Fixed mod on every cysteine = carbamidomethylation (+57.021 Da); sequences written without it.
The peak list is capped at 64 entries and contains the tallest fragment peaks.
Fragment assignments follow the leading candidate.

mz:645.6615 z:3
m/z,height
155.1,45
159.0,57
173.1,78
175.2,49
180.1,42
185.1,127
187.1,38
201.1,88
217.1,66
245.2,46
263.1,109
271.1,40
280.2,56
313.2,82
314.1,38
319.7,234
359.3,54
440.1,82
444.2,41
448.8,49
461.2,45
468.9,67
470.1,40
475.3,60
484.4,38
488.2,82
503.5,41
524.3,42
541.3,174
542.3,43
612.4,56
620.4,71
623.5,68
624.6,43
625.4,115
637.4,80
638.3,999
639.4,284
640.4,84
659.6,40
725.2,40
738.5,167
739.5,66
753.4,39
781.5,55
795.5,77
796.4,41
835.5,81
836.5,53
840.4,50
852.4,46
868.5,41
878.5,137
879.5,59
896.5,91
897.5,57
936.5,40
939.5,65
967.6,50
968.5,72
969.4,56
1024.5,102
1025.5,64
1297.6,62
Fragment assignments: [(185.1, "y1 +R(+10.01)"), (444.2, "y3 +CV"), (541.3, "y4 +P"), (638.3, "y5 +P"), (319.7, "y5++"), (753.4, "y6 +D"), (840.4, "y7 +S"), (968.5, "y9 +GA"), (280.2, "b2 +LR(+10.01)"), (623.5, "b5 +PFV"), (738.5, "b6 +D"), (795.5, "b7 +G"), (896.5, "b8 +T"), (448.8, "b8++"), (967.6, "b9 +A"), (484.4, "b9++"), (1024.5, "b10 +G"), (1297.6, "b13 +ASD"), (620.4, "y5-H2O"), (359.3, "b3-H2O"), (878.5, "b8-H2O"), (868.5, "a8"), (263.1, "b2-NH3 or b4++"), (542.3, "y4 13C"), (639.4, "y5 13C"), (739.5, "b6 13C"), (796.4, "b7 13C"), (897.5, "b8 13C"), (969.4, "y9 13C"), (1025.5, "b10 13C")]
Leading candidate: LR(+10.01)PFVDGTAGASDPPCVR(+10.01), probability 0.99
Error: +2.2 ppm
Bonds covered: 13 of 17
Protein match: Kinesin-like protein KIF22 (KIF22, Q14807)
Neutral mass: 1933.963 Da

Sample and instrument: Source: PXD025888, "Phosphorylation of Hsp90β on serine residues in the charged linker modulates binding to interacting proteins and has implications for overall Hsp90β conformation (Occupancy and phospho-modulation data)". In terms of species, the sample is from Homo sapiens. Instrument for these spectra: Orbitrap Fusion. Fragments were measured at unit resolution, so match them within 0.5 m/z.